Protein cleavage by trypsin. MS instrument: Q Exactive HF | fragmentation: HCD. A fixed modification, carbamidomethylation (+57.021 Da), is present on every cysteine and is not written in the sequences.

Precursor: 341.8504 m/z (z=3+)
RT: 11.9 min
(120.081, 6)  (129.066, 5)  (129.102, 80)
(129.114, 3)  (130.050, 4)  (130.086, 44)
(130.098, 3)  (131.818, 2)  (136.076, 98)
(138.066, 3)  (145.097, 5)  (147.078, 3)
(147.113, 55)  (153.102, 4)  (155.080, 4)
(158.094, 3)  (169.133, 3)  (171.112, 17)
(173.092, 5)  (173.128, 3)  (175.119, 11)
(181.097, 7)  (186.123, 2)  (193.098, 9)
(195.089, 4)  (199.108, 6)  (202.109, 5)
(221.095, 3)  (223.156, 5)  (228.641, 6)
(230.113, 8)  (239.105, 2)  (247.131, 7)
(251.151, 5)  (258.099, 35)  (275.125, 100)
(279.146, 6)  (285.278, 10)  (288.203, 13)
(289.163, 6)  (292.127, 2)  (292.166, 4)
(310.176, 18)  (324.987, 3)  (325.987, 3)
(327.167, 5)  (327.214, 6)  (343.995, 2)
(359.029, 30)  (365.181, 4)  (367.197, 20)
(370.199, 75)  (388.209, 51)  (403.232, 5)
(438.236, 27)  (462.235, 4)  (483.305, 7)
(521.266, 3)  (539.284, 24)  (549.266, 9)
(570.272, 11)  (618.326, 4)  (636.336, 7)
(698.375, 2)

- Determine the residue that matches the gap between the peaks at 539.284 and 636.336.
  They sit 97.052 apart, and that matches proline (P) (residue mass 97.053).

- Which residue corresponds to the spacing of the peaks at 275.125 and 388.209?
  The separation is 113.084, consistent with leucine or isoleucine (L/I) at residue mass 113.084.

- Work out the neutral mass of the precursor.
  Take the m/z, subtract 1.00728, multiply what remains by 3, and you get 1022.529 Da.

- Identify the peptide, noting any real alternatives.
  HHIPTAGYK
Conf.: 99%
Other candidates: -

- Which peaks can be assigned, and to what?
  147.11	y1+
310.18	y2+
367.20	y3+
438.24	y4+
539.28	y5+
636.34	y6+
275.13	b2+
138.07	b2++
388.21	b3+
129.10	y1-H2O+
130.09	y1-NH3+
292.17	y2-H2O+
147.08	y2-NH3++
618.33	y6-H2O+
370.20	b3-H2O+
247.13	a2+
129.07	int AG
145.10	int TA-CO
155.08	int TA-H2O
171.11	int PT-CO
173.09	int TA
181.10	int PT-H2O
199.11	int PT
223.16	int HI-CO
230.11	int TAG
251.15	int HI
292.13	int AGY
327.17	int PTAG
136.08	imm(Y)

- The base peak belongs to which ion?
  The ion b2+ accounts for m/z 275.125: the first 2 residues (HH), charge 1+.

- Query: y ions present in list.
  y1, y2, y3, y4, y5 and y6.

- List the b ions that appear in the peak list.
  b2 and b3.